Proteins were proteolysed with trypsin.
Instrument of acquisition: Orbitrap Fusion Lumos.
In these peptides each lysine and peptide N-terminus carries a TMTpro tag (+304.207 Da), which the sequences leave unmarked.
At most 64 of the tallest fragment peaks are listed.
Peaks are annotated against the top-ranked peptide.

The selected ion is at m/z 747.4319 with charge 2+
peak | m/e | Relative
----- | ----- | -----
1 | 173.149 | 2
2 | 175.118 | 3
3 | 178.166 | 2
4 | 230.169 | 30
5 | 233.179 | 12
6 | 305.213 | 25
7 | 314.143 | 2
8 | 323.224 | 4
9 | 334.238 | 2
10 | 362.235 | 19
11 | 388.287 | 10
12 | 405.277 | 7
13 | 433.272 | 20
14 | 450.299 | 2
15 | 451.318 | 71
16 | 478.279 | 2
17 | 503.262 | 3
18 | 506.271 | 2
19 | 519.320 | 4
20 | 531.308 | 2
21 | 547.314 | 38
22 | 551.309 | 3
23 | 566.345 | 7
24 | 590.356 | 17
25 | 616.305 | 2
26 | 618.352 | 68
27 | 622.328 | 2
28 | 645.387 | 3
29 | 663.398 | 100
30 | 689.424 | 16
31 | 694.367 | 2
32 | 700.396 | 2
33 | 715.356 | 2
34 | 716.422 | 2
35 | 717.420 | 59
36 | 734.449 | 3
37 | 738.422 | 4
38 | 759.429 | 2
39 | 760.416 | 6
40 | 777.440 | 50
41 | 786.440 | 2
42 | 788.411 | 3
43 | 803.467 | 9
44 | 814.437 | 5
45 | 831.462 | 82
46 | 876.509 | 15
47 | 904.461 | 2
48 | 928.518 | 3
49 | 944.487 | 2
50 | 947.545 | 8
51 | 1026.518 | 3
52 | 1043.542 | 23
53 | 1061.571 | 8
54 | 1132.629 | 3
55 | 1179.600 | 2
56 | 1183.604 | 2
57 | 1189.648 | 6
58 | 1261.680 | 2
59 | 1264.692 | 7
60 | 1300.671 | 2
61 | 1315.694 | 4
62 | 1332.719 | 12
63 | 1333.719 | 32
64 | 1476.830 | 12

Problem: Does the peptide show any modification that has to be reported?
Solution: No.

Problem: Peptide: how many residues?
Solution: 9 residues long.

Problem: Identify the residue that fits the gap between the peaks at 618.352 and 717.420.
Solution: A residue mass of 99.068, that of valine (V), matches the observed gap of 99.068.

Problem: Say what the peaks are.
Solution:
451.318: y1 +K
566.345: y2 +D
663.398: y3 +P
777.440: y4 +N
876.509: y5 +V
947.545: y6 +A
1132.629: y8 +AN
362.235: b1 +G
433.272: b2 +A
547.314: b3 +N
618.352: b4 +A
717.420: b5 +V
831.462: b6 +N
928.518: b7 +P
1043.542: b8 +D
645.387: y3-18
759.429: y4-18
760.416: y4-17
700.396: b5-17
814.437: b6-17
1026.518: b8-17
334.238: a1
405.277: a2
519.320: a3
590.356: a4
689.424: a5
803.467: a6
738.422: precursor-18^2
305.213: intact tag

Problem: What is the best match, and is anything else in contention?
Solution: GANAVNPDK (secure)

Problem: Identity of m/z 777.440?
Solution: mz=777.440; ion=y4; description=the last 4 residues (NPDK), charge 1+